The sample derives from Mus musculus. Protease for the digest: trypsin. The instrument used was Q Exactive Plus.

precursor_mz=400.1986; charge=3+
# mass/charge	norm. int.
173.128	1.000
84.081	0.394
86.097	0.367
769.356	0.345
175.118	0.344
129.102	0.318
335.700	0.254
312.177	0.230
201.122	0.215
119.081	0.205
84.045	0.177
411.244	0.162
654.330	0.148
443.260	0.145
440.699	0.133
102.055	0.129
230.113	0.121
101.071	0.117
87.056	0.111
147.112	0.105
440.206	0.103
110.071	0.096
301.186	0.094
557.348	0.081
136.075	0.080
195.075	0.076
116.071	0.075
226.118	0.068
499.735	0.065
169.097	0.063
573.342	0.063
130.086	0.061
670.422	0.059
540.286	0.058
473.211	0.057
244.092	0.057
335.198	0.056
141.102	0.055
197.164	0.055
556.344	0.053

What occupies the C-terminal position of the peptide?
That is arginine (R).

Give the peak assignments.
175.12 y1 | 312.18 y2 | 411.24 y3 | 540.29 y4 | 654.33 y5 | 769.36 y6 | 499.74 y8(2+) | 201.12 b2 | 440.21 y7-18(2+) | 440.70 y7-17(2+) | 173.13 a2 | 230.11 TQ internal | 244.09 QD internal | 84.05 imm E-18 | 86.10 imm L/I | 87.06 imm N | 101.07 imm Q | 102.06 imm E | 110.07 imm H

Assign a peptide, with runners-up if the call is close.
SLTQDNEVHR
Confidence: very high

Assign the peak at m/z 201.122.
The signal at m/z 201.122 is annotated b2: the first 2 residues (SL), charge 1+.

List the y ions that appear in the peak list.
y1, y2, y3, y4, y5, y6 and y8.